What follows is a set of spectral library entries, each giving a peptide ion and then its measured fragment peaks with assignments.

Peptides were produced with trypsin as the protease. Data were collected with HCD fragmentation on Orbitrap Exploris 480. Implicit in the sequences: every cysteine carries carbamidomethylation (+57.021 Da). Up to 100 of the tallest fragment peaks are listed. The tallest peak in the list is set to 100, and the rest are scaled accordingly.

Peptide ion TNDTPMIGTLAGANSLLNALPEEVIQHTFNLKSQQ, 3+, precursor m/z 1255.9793
#1 120.08 <16> <imm. F>
#2 138.05 <18>
#3 163.06 <11>
#4 169.13 <14>
#5 197.13 <11>
#6 201.11 <11> <internal-PM-CO>
#7 204.09 <33>
#8 216.10 <37> <b2>
#9 217.08 <20> <internal-DT>
#10 229.10 <30> <internal-PM>
#11 254.15 <10>
#12 272.17 <38>
#13 296.20 <11>
#14 299.17 <10> <internal-LNA>
#15 331.13 <42> <b3>
#16 342.18 <17> <internal-PMI>
#17 356.15 <11> <internal-PEE>
#18 367.23 <13>
#19 373.22 <23>
#20 414.16 <15> <b4-H2O>
#21 415.15 <15> <b4-NH3>
#22 432.17 <59> <b4>
#23 443.23 <11> <internal-TPMI>
#24 490.26 <32> <y4>
#25 500.25 <11>
#26 501.28 <17>
#27 603.35 <15> <y5>
#28 613.34 <12> <internal-PMIGTL>
#29 616.31 <20>
#30 642.26 <14> <b6-H2O>
#31 643.25 <10> <b6-NH3>
#32 660.26 <21> <b6>
#33 684.37 <14>
#34 712.31 <30>
#35 717.39 <17> <y6>
#36 724.36 <11>
#37 741.40 <17>
#38 745.36 <10> <a7>
#39 755.34 <22> <b7-H2O>
#40 761.85 <35>
#41 773.35 <33> <b7>
#42 811.38 <36>
#43 846.90 <23>
#44 864.46 <11> <y7>
#45 899.46 <34> <y15++>
#46 956.51 <14>
#47 965.51 <17> <y8>
#48 971.50 <12>
#49 1026.49 <12> <b10-H2O>
#50 1083.58 <15>
#51 1085.54 <14> <y9-NH3>
#52 1102.56 <30> <y9>
#53 1105.58 <13>
#54 1106.58 <18>
#55 1112.59 <29>
#56 1162.13 <10>
#57 1197.52 <11>
#58 1213.61 <10> <y10-NH3>
#59 1230.62 <14> <y10>
#60 1233.60 <13>
#61 1238.62 <10>
#62 1262.17 <10> <y22++>
#63 1262.66 <19> <y22++ M+1>
#64 1289.18 <9> <y23-NH3++>
#65 1298.18 <12>
#66 1308.67 <11>
#67 1317.68 <10> <y24-NH3++>
#68 1326.20 <27> <y24++>
#69 1326.56 <28>
#70 1326.73 <43>
#71 1327.20 <42>
#72 1343.72 <18> <y11>
#73 1345.71 <13>
#74 1347.65 <16>
#75 1353.20 <10> <y25-NH3++>
#76 1361.71 <27> <y25++>
#77 1418.76 <23>
#78 1424.75 <18> <y12-H2O>
#79 1434.66 <17>
#80 1469.26 <22>
#81 1469.79 <11>
#82 1488.79 <27> <y28-NH3++>
#83 1497.30 <43> <y28++>
#84 1497.79 <100> <y28++ M+1>
#85 1522.68 <21>
#86 1535.72 <16>
#87 1554.34 <18>
#88 1608.79 <10>
#89 1621.78 <15>
#90 1649.76 <10>
#91 1650.73 <20>
#92 1659.37 <11> <y31-NH3++>
#93 1667.88 <13> <y31++>
#94 1668.38 <69>
#95 1763.82 <10>
#96 1780.90 <13> <y15-NH3>
#97 1797.91 <99> <y15>
#98 1911.01 <10> <y16>
#99 1911.99 <20>
#100 2445.66 <10>
Posterior probability: 0.99

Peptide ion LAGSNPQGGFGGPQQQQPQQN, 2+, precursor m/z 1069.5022
#1 115.09 <5>
#2 133.06 <7> <y1>
#3 159.29 <4>
#4 163.38 <3>
#5 176.02 <6>
#6 178.05 <4>
#7 198.12 <3> <internal-PQ-CO>
#8 203.10 <7>
#9 226.12 <36> <internal-PQ>
#10 232.91 <3>
#11 243.11 <19> <y2-H2O>
#12 244.09 <16> <y2-NH3>
#13 257.12 <8> <internal-QQ>
#14 259.61 <3>
#15 261.12 <29> <y2>
#16 283.14 <5> <internal-PQG>
#17 337.15 <5>
#18 354.18 <31> <internal-PQQ>
#19 372.15 <6> <y3-NH3>
#20 389.18 <5> <y3>
#21 408.15 <5>
#22 408.19 <5>
#23 426.20 <4> <b5-NH3>
#24 443.22 <5> <b5>
#25 451.19 <5>
#26 465.21 <5>
#27 468.22 <8> <y4-H2O>
#28 469.20 <32> <y4-NH3>
#29 474.29 <6>
#30 486.23 <100> <y4>
#31 487.74 <4>
#32 579.25 <6>
#33 596.28 <11>
#34 610.30 <5> <internal-PQQQQ>
#35 614.29 <7> <y5>
#36 615.28 <6>
#37 668.34 <6> <b7>
#38 707.32 <4>
#39 724.33 <6>
#40 742.34 <3> <y6>
#41 818.38 <16>
#42 853.38 <4> <y7-NH3>
#43 870.41 <5> <y7>
#44 911.43 <5> <b10-H2O>
#45 929.45 <9> <b10>
#46 969.44 <3> <b11-NH3>
#47 986.47 <8> <b11>
#48 1026.49 <4>
#49 1043.48 <8> <b12>
#50 1051.51 <6>
#51 1052.49 <9>
#52 1060.98 <10> <p-NH3++>
#53 1082.50 <5>
#54 1095.52 <4> <y9>
#55 1193.54 <6>
#56 1197.58 <5>
#57 1209.55 <6> <y11>
#58 1210.56 <14>
#59 1233.10 <4>
#60 1268.61 <5> <b14>
#61 1396.68 <5> <b15>
#62 1397.66 <6>
#63 1524.72 <5> <b16>
#64 1525.72 <6> <b16 M+1>
#65 1617.72 <4>
#66 1635.76 <7> <b17-NH3>
#67 1652.77 <10> <b17>
#68 1695.79 <7> <y16>
Posterior probability: 0.99